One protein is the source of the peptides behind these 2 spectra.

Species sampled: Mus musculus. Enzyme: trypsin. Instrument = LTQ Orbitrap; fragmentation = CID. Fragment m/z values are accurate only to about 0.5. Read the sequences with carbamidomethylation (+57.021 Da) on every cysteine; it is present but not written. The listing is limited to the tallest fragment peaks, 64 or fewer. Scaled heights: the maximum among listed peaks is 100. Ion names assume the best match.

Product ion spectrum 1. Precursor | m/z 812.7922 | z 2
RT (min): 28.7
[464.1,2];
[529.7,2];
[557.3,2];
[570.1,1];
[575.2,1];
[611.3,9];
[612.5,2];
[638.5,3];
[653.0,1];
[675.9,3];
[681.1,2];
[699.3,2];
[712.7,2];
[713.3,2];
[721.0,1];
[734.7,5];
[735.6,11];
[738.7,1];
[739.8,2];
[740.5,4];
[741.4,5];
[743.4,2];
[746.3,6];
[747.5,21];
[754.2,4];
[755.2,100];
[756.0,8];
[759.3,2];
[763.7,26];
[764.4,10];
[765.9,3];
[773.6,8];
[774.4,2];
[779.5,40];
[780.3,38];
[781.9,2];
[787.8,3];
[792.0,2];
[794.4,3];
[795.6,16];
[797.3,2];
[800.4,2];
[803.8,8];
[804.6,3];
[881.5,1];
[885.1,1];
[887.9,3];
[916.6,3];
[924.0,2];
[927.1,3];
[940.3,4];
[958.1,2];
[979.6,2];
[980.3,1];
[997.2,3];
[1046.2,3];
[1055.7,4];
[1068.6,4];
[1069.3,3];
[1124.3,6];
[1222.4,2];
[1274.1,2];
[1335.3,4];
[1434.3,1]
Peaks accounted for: 611.3: y4; 740.5: y5 +E; 940.3: y7 +EA; 1055.7: y8 +D; 1222.4: y9 +S(+79.97); 675.9: y10++ +K; 794.4: y6-NH3; 1124.3: y9-H3PO4; 797.3: b6-NH3; 916.6: b8-H3PO4; 763.7: prec-H3PO4++; 803.8: prec-H2O++
Shortlist:
1) CNKS(+79.97)DEAEFCER: 0.99

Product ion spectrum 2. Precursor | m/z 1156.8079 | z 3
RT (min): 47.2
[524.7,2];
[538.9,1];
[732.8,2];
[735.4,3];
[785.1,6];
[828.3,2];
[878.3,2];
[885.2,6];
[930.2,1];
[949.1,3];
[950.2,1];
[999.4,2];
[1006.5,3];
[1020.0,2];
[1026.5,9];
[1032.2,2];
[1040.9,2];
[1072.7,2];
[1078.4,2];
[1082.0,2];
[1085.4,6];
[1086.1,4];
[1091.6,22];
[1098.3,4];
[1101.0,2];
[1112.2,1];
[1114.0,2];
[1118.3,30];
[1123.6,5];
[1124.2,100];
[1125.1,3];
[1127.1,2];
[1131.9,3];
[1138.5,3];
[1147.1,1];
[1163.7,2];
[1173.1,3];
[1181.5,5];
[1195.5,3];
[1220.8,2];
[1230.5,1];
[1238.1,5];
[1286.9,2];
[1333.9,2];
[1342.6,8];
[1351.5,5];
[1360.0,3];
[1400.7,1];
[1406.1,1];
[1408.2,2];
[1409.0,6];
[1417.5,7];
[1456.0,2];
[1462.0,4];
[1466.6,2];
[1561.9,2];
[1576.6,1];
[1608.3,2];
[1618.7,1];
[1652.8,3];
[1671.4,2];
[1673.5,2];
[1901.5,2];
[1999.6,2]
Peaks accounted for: 735.4: y12++; 785.1: y13++ +V; 885.2: y15++ +AE; 1006.5: y17++ +NE; 1351.5: y22++; 1409.0: y23++ +D; 1561.9: b25++; 1123.6: y9-NH3; 1040.9: y18-H3PO4++; 1098.3: y19-H3PO4++; 1181.5: y20-H3PO4++; 1238.1: y21-H3PO4++; 1342.6: y22-H2O++; 1360.0: y23-H3PO4++; 1417.5: y24-H3PO4++; 1026.5: y26-H3PO4+++; 1456.0: b24-H3PO4++; 1652.8: b27-H2O++; 1124.2: prec-H3PO4+++
Shortlist:
1) MYLEDDELS(+79.97)NS(+79.97)NEAEVEEAEEREHLLSK: 0.99

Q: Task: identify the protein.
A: Synaptonemal complex protein 2 (Sycp2, Q9CUU3).

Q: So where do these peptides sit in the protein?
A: CNKSDEAEFCER (665-676), MYLEDDELSNSNEAEVEEAEEREHLLSK (1267-1294).

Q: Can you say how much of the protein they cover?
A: Sequence coverage is 3% (40 of 1500 residues).